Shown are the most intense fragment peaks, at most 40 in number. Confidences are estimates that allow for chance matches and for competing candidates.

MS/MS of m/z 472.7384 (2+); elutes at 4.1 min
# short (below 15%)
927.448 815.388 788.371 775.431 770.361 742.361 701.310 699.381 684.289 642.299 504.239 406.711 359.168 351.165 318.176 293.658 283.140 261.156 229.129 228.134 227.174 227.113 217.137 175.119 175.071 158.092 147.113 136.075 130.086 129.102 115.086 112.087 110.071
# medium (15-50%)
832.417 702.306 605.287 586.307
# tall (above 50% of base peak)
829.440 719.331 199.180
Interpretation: DSRPWQR
Estimated probability: 0.90
Alternatives: none
Chemical formula: C40H61N15O12
Precursor mass error: -0.2 ppm
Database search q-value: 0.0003
Measured neutral mass: 943.462 Da
Order not shown by the fragments: S2-R3, P4-W5
Peak assignments: 112.087 immonium R-NH3, 158.092 y1-NH3, 175.071 a2, 175.119 y1, 293.658 y4^2, 359.168 b3, 406.711 y6-NH3^2, 586.307 y4, 642.299 b5, 742.361 a6, 770.361 b6, 829.440 y6

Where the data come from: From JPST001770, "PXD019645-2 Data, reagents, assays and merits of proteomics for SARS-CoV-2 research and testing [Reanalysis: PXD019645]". The peptides result from digestion with trypsin. Instrument for these spectra: Orbitrap Fusion Lumos.